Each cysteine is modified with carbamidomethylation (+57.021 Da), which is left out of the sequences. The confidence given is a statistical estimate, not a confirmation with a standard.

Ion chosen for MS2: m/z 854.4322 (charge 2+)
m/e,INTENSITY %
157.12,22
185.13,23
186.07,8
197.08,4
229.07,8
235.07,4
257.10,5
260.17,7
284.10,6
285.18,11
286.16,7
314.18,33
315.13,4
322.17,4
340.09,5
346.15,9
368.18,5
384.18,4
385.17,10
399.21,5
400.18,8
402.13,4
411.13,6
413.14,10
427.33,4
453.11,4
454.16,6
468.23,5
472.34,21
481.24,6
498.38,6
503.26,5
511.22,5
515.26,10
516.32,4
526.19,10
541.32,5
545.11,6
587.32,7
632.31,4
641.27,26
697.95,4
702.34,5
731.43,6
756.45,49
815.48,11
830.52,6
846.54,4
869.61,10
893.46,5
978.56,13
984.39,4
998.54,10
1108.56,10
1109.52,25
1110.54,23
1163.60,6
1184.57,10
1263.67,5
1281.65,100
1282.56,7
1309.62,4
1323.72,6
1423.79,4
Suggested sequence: ALEIPGEELPGVCSAR[Label:13C(6)15N(4)] (0.99)
Modifications: a heavy SILAC label on R16 | Molecular formula: C66[13C]6H120N16[15N]4O25S | Theoretical neutral mass: 1706.8537 Da | Precursor error: -2.2 ppm | Bonds covered: 7 of 15 | Taxon: Homo sapiens | Residues the ladder does not order: A1-E3, G6-E7, P10-V12, C13-R16
Interpreted peaks: 157.12 a(2) | 185.13 y(1) or b(2) | 314.18 b(3) | 399.21 a(4) | 427.33 b(4) | 503.26 y(4) | 641.27 y(12)^2 or y(6)-H2O | 697.95 y(13)^2 | 756.45 y(7) | 869.61 y(8) | 998.54 y(9) | 1109.52 y(10)-H2O | 1184.57 y(11) | 1263.67 y(12)-H2O | 1281.65 y(12) | 1282.56 y(12) iso1

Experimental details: Derived from Homo sapiens. Protease: trypsin. Recorded with HCD fragmentation (instrument: Orbitrap Ascend). Low-resolution MS/MS; allow 0.5 m/z on fragment masses.